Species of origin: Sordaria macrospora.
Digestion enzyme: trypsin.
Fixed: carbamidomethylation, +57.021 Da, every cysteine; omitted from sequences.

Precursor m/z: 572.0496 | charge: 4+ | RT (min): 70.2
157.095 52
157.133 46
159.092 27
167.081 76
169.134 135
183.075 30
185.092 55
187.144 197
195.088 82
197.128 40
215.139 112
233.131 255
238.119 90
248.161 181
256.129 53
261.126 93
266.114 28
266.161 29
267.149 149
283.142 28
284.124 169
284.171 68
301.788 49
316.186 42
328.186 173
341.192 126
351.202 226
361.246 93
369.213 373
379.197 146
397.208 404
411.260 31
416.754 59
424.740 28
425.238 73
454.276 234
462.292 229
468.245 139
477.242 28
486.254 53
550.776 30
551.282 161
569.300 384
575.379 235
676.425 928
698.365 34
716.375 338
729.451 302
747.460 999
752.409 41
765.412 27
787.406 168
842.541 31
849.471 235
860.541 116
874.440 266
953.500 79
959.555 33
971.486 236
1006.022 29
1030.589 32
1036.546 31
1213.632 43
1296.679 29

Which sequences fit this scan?
M[Oxidation]LNQLVHTFLTPSAFDIGHK (very high, 99%)

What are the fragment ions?
| m/z | ion |
|---|---|
| 197.13 | b2-CH4SO |
| 233.13 | a2 |
| 238.12 | PSA-H2O internal |
| 256.13 | PSA internal |
| 261.13 | b2 |
| 266.16 | y2-H2O |
| 267.15 | y2-NH3 |
| 284.17 | y2 |
| 341.19 | y3 |
| 454.28 | y4 |
| 468.25 | b8-H2O^2 |
| 477.24 | b8^2 |
| 486.25 | y9^2 |
| 550.78 | b9^2 |
| 569.30 | y5 |
| 698.37 | b6-NH3 |
| 716.38 | y6 |
| 787.41 | y7 |
| 874.44 | y8 |
| 953.50 | b8 |
| 971.49 | y9 |
| 1213.63 | b10 |
| 1296.68 | b11-H2O |